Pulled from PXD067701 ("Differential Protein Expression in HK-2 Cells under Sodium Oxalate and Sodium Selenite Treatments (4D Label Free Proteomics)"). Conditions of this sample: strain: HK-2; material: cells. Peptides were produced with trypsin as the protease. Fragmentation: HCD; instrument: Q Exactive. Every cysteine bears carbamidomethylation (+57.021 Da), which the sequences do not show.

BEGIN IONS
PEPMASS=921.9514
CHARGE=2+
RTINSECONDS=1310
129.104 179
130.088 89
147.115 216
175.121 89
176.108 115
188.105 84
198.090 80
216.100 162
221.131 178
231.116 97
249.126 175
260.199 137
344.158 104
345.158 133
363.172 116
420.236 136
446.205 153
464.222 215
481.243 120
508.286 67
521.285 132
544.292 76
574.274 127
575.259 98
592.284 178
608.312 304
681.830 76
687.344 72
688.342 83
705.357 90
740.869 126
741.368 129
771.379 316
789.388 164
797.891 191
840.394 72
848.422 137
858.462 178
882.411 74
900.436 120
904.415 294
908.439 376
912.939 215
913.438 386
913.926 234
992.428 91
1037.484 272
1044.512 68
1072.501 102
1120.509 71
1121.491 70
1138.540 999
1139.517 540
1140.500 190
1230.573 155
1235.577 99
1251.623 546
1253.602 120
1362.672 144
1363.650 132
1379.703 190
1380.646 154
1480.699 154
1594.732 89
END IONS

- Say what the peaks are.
  129.10 [y1-H2O]; 130.09 [y1-NH3]; 147.12 [y1]; 188.11 [internal-TN-CO]; 198.09 [internal-TN-H2O]; 216.10 [internal-TN]; 221.13 [a2]; 231.12 [b2-H2O]; 249.13 [b2]; 260.20 [y2]; 344.16 [internal-NTQ]; 345.16 [b3-H2O]; 363.17 [b3]; 420.24 [y3]; 446.21 [b4-H2O]; 464.22 [b4]; 481.24 [internal-ITEH]; 521.29 [y4]; 574.27 [b5-H2O]; 575.26 [b5-NH3]; 592.28 [b5]; 608.31 [y5]; 681.83 [y11-NH3++]; 687.34 [b6-H2O]; 688.34 [b6-NH3]; 705.36 [b6]; 740.87 [y12++]; 741.37 [y12++ M+1]; 771.38 [y6]; 789.39 [b7-NH3]; 797.89 [y13++]; 840.39 [b14-NH3++]; 848.42 [y14++]; 908.44 [y7]; 912.94 [precursor-H2O++]; 913.44 [precursor-NH3++]; 1037.48 [y8]; 1072.50 [b9]; 1120.51 [y9-H2O]; 1121.49 [y9-NH3]; 1138.54 [y9]; 1235.58 [b10]; 1251.62 [y10]; 1362.67 [y11-NH3]; 1379.70 [y11]; 1480.70 [y12]; 1594.73 [y13]

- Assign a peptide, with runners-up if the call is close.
  FTNTQITEHYSTCIK, probability 0.99

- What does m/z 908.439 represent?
  Ion: y7. m/z: 908.439. Corresponds to the last 7 residues (HYSTCIK), charge 1+.

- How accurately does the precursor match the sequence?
  Calc. m/z 921.9382, error +14.3 ppm.

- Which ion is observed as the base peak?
  Assignment for m/z 1138.540: y9, i.e. the last 9 residues (TEHYSTCIK), charge 1+.